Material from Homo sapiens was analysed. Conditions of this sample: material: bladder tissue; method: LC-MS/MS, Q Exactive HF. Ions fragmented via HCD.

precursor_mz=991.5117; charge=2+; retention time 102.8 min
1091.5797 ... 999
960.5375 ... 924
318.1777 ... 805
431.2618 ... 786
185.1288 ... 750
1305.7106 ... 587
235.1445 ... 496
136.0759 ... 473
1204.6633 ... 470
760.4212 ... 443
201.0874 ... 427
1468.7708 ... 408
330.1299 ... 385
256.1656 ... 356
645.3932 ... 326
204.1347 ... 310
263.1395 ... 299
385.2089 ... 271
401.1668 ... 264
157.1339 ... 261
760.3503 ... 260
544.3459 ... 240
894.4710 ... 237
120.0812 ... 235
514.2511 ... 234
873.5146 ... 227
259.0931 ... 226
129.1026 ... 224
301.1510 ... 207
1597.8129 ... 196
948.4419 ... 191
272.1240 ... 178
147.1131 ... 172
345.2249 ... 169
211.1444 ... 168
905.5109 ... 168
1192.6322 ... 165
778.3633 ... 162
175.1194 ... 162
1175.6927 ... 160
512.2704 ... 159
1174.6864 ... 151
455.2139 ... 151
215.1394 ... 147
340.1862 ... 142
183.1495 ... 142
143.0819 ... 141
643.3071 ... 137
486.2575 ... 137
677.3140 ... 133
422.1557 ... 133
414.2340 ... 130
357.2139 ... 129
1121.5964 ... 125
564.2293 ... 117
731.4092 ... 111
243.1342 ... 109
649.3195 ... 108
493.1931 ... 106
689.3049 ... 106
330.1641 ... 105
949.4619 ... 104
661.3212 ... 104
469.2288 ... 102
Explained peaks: y1+ (147.1131), y2+ (204.1347), y3+ (318.1777), y4+ (431.2618), y5+ (544.3459), y6+ (645.3932), y7+ (760.4212), y9+ (960.5375), y10+ (1091.5797), y11+ (1204.6633), y12+ (1305.7106), y13+ (1468.7708), y14+ (1597.8129), b2+ (185.1288), b3+ (256.1656), b4+ (385.2089), b5+ (514.2511), b6+ (677.3140), b7+ (778.3633), y1-H2O+ (129.1026), y3-NH3+ (301.1510), y4-NH3+ (414.2340), b7-H2O+ (760.3503), a2+ (157.1339), a4+ (357.2139), a5+ (486.2575), a6+ (649.3195), internal AA (143.0819), internal AE (201.0874), internal TL (215.1394), internal EE (259.0931), internal AAE (272.1240), internal AEE (330.1299), internal IDT (330.1641), internal AAEE (401.1668), internal EEY (422.1557), internal AEEY (493.1931), immonium Y (136.0759)
Suggested sequence: LAAEEYTLMSIDTIINGK
Chance of being right: 0.99
Modifications: none
Theoretical neutral mass: 1981.0078 Da
Matched intensity: 74%
Protein match: Glutamate--cysteine ligase catalytic subunit (GCLC, P48506)
Organism: Homo sapiens
Observed mass: 1981.009 Da
Order taken from the database: L1-A2, S10-I11